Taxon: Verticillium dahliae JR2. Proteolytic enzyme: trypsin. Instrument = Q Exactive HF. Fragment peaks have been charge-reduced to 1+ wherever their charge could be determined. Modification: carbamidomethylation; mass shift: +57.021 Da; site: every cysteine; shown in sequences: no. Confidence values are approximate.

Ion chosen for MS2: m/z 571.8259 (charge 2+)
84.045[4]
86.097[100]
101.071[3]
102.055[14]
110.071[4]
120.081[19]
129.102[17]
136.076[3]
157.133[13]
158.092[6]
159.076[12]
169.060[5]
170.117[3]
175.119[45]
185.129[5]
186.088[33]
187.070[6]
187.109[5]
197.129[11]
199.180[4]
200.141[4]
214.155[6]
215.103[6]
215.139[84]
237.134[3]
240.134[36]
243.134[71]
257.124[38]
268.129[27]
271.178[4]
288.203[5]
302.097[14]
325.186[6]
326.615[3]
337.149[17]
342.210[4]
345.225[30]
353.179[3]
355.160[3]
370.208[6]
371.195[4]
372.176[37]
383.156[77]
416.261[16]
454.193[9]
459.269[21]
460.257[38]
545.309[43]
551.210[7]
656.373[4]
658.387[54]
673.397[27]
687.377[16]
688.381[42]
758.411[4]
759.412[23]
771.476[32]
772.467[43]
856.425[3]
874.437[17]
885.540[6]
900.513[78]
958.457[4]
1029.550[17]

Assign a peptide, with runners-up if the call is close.
LEELLEQIR
Est. probability: 99%

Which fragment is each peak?
imm(E-H2O) 84.045, imm(L/I) 86.097, imm(Q) 101.071, imm(E) 102.055, y(1)-NH3 158.092, y(1) 175.119, a(2) 215.139, b(2) 243.134, y(2)-NH3 271.178, y(2) 288.203, int LEQ-H2O 353.179, int LEQ 371.195, b(3) 372.176, y(3) 416.261, y(5) 658.387, y(6) 771.476, y(7) 900.513, y(8) 1029.550

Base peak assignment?
The peak at m/z 86.097 is assigned to imm(L/I), which represents the immonium ion of leucine or isoleucine.

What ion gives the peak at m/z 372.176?
The ion b(3) gives the peak at m/z 372.176; it corresponds to the first 3 residues (LEE), charge 1+.

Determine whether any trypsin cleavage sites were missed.
Zero missed sites.

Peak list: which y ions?
y1, y2, y3, y5, y6, y7 and y8.